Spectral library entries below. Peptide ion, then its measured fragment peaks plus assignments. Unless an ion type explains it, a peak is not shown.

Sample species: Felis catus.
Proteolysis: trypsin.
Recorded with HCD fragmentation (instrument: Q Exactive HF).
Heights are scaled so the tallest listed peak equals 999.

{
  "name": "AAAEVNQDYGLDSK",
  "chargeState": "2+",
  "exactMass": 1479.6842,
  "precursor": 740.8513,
  "Mz": [102.055, 115.087, 129.102, 130.086, 136.076, 143.082, 147.113, 171.113, 173.092, 201.087, 201.122, 211.108, 214.119, 216.135, 229.118, 234.145, 243.109, 244.093, 272.124, 286.141, 300.155, 315.166, 325.151, 331.162, 336.119, 343.161, 349.172, 358.136, 371.192, 414.236, 442.228, 449.203, 462.255, 519.277, 682.341, 797.369, 908.409, 925.423, 1022.440, 1039.471, 1121.520, 1138.539, 1267.590, 1338.620],
  "RelativeIntensity": [64, 379, 223, 58, 59, 999, 115, 59, 183, 620, 137, 24, 634, 72, 29, 456, 129, 25, 225, 26, 132, 151, 74, 31, 32, 395, 316, 139, 64, 31, 25, 113, 72, 381, 365, 268, 120, 87, 98, 413, 34, 179, 59, 27],
  "label": ["E immonium", "a(2)", "y(1)-H2O", "y(1)-NH3", "Y immonium", "b(2)", "y(1)", "internal-GL", "internal-AE-CO", "internal-AE", "internal-EV-CO", "internal-EV-H2O", "b(3)", "y(2)-H2O", "internal-EV", "y(2)", "internal-NQ", "internal-QD", "internal-AAE", "internal-GLD", "internal-AEV", "a(4)", "b(4)-H2O", "y(3)-H2O", "internal-DYG", "b(4)", "y(3)", "internal-NQD", "internal-AAEV", "a(5)", "b(5)", "internal-DYGL", "y(4)", "y(5)", "y(6)", "y(7)", "y(8)-NH3", "y(8)", "y(9)-NH3", "y(9)", "y(10)-NH3", "y(10)", "y(11)", "y(12)"]
}
Estimated confidence: 0.99